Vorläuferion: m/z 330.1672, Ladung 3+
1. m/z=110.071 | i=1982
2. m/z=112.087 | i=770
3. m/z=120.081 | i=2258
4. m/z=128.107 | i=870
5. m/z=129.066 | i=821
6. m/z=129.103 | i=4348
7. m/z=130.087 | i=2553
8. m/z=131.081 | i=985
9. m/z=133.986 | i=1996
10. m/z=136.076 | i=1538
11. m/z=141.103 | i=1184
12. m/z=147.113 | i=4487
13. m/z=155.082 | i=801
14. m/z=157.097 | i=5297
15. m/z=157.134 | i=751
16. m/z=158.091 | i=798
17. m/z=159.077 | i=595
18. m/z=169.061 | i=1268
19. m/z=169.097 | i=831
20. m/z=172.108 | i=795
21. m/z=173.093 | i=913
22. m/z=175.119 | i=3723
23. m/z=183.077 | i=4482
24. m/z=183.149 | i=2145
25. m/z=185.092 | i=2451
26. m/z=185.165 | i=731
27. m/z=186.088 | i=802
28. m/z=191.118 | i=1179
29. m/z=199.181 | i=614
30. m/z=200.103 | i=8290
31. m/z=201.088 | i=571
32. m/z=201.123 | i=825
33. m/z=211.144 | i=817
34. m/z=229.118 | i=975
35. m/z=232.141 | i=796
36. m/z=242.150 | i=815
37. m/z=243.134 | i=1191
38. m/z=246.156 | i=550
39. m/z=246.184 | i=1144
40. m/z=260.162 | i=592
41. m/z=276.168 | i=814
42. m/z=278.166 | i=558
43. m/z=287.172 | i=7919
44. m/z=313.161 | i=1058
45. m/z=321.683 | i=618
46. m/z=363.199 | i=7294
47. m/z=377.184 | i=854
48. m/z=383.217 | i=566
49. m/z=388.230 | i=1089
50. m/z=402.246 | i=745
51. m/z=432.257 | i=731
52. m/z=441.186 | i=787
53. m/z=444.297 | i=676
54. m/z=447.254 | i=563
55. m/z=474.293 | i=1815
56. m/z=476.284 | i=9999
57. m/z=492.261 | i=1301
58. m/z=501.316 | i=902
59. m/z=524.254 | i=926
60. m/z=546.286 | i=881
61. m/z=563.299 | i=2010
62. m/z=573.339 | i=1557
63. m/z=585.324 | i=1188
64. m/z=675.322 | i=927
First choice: IAEEYHAR [0.90]
Mods: none
Formula: C43H65N13O14
Monoisotopic mass: 987.4774 Da
Matched intensity: 11%
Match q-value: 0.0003
Precursor neutral mass: 987.480 Da
Fragment matches: y1 = 175.119; immonium H = 110.071; immonium Y = 136.076; y5 = 675.322; y4 = 546.286; y1-NH3 = 158.091; immonium R-NH3 = 112.087; a2 = 157.134; y3 = 383.217; y2 = 246.156

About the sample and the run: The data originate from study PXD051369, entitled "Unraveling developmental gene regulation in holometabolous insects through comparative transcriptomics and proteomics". Sample source (organism): Bombyx mori. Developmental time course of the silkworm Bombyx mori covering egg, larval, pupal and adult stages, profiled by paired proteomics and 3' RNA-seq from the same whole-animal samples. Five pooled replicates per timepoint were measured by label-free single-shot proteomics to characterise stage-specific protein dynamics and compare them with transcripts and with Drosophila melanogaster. Sample details: material: whole animal; time: pupa, day 3 post-pupation; stage: pupa. Digestion was done with trypsin. The instrument was Orbitrap Exploris 480, and the fragmentation method was HCD.